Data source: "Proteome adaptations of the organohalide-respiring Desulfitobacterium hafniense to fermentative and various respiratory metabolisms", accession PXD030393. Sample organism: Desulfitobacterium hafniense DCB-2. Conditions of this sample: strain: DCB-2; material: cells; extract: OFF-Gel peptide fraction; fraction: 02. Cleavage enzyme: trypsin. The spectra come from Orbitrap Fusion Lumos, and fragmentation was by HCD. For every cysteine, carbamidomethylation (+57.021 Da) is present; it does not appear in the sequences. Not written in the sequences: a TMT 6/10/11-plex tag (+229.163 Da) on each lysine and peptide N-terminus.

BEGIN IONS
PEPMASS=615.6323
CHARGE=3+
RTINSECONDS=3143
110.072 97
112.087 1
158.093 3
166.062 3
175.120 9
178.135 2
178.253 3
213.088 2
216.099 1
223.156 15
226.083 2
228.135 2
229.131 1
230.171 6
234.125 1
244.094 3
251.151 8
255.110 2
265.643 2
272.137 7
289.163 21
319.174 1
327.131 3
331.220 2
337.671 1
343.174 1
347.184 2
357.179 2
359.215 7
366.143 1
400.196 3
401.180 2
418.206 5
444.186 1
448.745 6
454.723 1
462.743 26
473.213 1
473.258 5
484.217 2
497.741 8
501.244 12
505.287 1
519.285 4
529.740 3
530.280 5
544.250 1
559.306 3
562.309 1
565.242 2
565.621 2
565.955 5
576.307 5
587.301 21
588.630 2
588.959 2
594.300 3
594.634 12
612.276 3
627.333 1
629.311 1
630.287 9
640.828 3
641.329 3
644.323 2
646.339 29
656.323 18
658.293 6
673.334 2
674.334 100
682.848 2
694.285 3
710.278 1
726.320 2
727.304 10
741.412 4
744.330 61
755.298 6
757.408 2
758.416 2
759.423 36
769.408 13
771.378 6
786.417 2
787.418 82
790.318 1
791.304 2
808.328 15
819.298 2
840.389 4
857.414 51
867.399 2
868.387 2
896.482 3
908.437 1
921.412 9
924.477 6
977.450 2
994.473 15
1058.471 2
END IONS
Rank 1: ENGGSIHINEM(+15.99)ENR
Confidence in the match: firm, 99%
Mods: oxidation on M11 | Monoisotopic mass: 1843.8686 Da | Precursor error: +3.5 ppm | Explained intensity: 85% | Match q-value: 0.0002 | Protein match: Ferrous iron transport protein B (Dhaf_0292, B8G0U1) | Neutral mass: 1843.875 Da | Stretches of unproven order: none
Ions assigned: b5 674.334 | imm(H) 110.072 | b6 787.418 | y6-CH4SO 744.330 | y7-CH4SO 857.414 | a6 759.423 | a5 646.339 | b7²⁺ 462.743 | y2 289.163 | b4 587.301 | b5-H2O 656.323 | int. IH-CO 223.156 | y6 808.328 | y8-CH4SO 994.473 | b6-H2O 769.408 | y4-CH4SO 501.244 | y5-CH4SO 630.287 | y1 175.120 | y7 921.412 | int. IH 251.151 | y8-CH4SO²⁺ 497.741 | y2-NH3 272.137 | b1 359.215 | cleaved tag 230.171 | b7 924.477 | b9²⁺ 576.307 | y3 418.206 | b2 473.258 | b3 530.280 | b8²⁺ 519.285 | y8²⁺ 529.740 | b10²⁺ 13C 641.329 | y5 694.285 | int. NE 244.094 | parent-CH4SO³⁺ 594.300 | y1-NH3 158.093 | a7 896.482 | y3-H2O 400.196 | b10²⁺ 640.828 | a4 559.306 | a1 331.220 | y8 1058.471 | y4 565.242 | y6-NH3 791.304 | int. NE-H2O 226.083 | int. INE 357.179 | int. IN 228.135 | y3-NH3 401.180 | y6-H2O 790.318 | imm(R-NH3) 112.087 | int. NE-CO 216.099